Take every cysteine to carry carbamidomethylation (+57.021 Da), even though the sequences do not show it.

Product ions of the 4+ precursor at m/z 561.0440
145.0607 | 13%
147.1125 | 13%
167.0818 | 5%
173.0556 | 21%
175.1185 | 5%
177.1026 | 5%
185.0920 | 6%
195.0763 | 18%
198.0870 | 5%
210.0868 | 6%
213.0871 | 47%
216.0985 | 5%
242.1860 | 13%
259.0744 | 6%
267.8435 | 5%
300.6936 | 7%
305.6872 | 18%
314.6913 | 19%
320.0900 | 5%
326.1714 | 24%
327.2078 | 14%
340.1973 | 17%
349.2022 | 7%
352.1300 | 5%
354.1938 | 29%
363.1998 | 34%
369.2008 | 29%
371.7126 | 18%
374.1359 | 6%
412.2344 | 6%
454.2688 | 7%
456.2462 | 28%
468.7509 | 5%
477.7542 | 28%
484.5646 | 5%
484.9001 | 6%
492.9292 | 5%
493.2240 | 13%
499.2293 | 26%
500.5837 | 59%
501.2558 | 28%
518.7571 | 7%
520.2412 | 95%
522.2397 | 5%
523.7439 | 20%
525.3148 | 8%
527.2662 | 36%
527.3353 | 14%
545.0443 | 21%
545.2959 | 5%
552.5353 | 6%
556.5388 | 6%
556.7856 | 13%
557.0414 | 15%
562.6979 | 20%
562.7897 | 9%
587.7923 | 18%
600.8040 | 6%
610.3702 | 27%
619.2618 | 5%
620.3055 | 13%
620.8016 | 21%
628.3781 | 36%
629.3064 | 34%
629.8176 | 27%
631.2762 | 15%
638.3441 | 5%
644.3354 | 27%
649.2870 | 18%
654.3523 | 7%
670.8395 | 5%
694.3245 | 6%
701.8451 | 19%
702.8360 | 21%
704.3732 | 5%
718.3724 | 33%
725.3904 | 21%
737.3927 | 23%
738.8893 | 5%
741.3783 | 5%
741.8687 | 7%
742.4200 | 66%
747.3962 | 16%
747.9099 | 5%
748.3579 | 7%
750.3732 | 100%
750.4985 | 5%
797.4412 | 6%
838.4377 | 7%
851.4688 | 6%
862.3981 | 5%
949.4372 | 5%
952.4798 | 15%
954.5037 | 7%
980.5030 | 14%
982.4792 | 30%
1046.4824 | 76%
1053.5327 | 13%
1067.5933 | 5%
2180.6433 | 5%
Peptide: RKLETNPDIKPSNVEPM(+15.99)EK, 99%
Chemical formula: C95H161N27O33S
Mass error: -0.1 ppm
Explained intensity: 63%
Backbone bonds with an ion: 13 of 18
Taxon: Homo sapiens
Neutral mass: 2240.147 Da
Residues whose order the peaks leave open: R1-E4, P16-E18
Interpreted peaks: 147.11 = y1; 167.08 = int(PS-H2O); 185.09 = int(PS); 198.09 = int(TN-H2O); 213.09 = int(PD); 216.10 = int(TN); 242.19 = int(KL); 305.69 = b5-H2O^2+; 314.69 = b5^2+; 326.17 = int(PDI); 363.20 = b6-NH3^2+; 371.71 = b6^2+; 374.14 = int(EPM(+15.99)); 454.27 = int(PDIK); 456.25 = y4-CH4SO; 468.75 = b8-H2O^2+; 477.75 = b8^2+; 500.58 = y13^3+; 520.24 = y4; 523.74 = y9^2+; 527.34 = b4; 545.04 = precursor-CH4SO^4+; 545.30 = precursor-CH4SO^4+ M+1; 556.54 = precursor-H2O^4+; 556.79 = precursor-NH3^4+; 557.04 = precursor-NH3^4+ M+1; 587.79 = y10^2+; 610.37 = b5-H2O; 628.38 = b5; 631.28 = y5-H2O; 644.34 = y11^2+; 649.29 = y5; 701.85 = y12^2+; 718.37 = y13-CH4SO^2+; 725.39 = b6-NH3; 738.89 = b13-NH3^2+; 741.38 = y13-H2O^2+; 741.87 = y13-NH3^2+; 742.42 = b6; 747.40 = b13^2+; 748.36 = y6; 750.37 = y13^2+; 862.40 = y7; 949.44 = y8; 954.50 = b8; 982.48 = y9-CH4SO; 1046.48 = y9; 1067.59 = b9

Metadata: Organism(s): Homo sapiens. The sample: strain: NB4; material: cells; medium: RPMI-1640; method: label-free nanoLC-MS/MS, Q Exactive, Top10 HCD. Proteolysis was carried out with trypsin. Fragmentation: HCD.